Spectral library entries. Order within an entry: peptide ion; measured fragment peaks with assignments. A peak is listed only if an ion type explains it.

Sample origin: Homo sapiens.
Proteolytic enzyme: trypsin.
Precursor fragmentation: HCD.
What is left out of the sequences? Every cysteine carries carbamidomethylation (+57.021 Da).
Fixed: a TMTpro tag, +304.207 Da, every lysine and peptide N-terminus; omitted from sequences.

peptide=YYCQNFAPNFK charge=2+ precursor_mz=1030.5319
136.075 5 Y immonium
212.102 6 int(PN)
305.215 20 whole tag
440.284 21 a1
451.321 29 y1
468.278 45 b1
598.390 19 y2
603.342 8 a2
631.341 23 b2
712.435 8 y3
763.375 11 a3
791.374 17 b3
792.460 5 y4-NH3
809.484 100 y4
880.519 16 y5
891.437 5 a4
919.435 16 b4
1005.480 6 a5
1027.591 5 y6
1033.472 37 b5
1152.542 18 a6
1180.542 33 b6
1223.579 5 a7
1251.577 31 b7
Assignment confidence: 0.99

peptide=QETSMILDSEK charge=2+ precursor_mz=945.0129
305.215 41 whole tag
405.279 19 a1
433.274 63 b1
451.321 67 y1
534.321 14 a2
562.315 50 b2
580.364 16 y2
663.364 34 b3
667.395 100 y3
732.385 12 b4-H2O
750.395 55 b4
782.422 41 y4
853.440 19 a5
863.427 16 b5-H2O
881.436 67 b5
882.439 69 b5 isotope
895.506 44 y5
994.519 50 b6
1008.590 18 y6
1107.599 16 b7
1222.629 30 b8
1310.672 13 y9-NH3
Assignment confidence: 0.99

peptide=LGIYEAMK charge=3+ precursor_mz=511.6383
136.075 100 Y immonium
173.091 3 int(EA-CO)
175.089 5 int(AM-CO)
183.076 1 int(EA-H2O)
201.087 2 int(EA)
203.085 1 int(AM)
265.118 6 int(YE-CO)
291.684 4 y2++
293.113 14 int(YE)
305.215 6 whole tag
364.150 2 int(YEA)
390.305 3 a1
418.299 12 b1
451.320 59 y1
475.320 47 b2
560.409 21 a3
582.360 31 y2
588.404 84 b3
653.397 20 y3
723.472 6 a4
751.467 31 b4
764.432 3 y4-H2O
782.439 5 y4
852.516 2 a5
880.508 17 b5
951.546 4 b6
Assignment confidence: 0.99

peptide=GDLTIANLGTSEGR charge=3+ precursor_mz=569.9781
112.087 4 R-NH3 immonium
158.092 9 y1-NH3
175.118 13 y1
186.087 11 int(AN)
215.114 6 y2-NH3
232.140 22 y2
305.215 5 whole tag
361.182 4 y3
448.214 11 y4
477.264 40 b2
549.261 14 y5
588.272 12 y6-H2O
590.347 38 b3
606.282 80 y6
663.401 8 a4
673.384 77 b4-H2O
691.395 100 b4
719.365 19 y7
786.467 5 b5-H2O
804.480 13 b5
816.381 10 y8-NH3
833.408 26 y8
875.514 10 b6
887.418 14 y9-NH3
904.445 22 y9
989.557 9 b7
Assignment confidence: 0.99

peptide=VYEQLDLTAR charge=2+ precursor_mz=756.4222
136.075 10 Y immonium
158.092 12 y1-NH3
175.119 51 y1
229.130 10 y2-NH3
246.156 9 y2
305.214 14 whole tag
347.203 8 y3
376.288 15 a1
404.283 30 b1
421.170 7 int(YEQ)
460.287 100 y4
567.342 14 b2
575.314 8 y5
668.393 7 a3
696.388 36 b3
816.455 22 y7
824.446 20 b4
945.493 12 y8
1052.556 29 b6
1108.559 32 y9
Assignment confidence: 0.99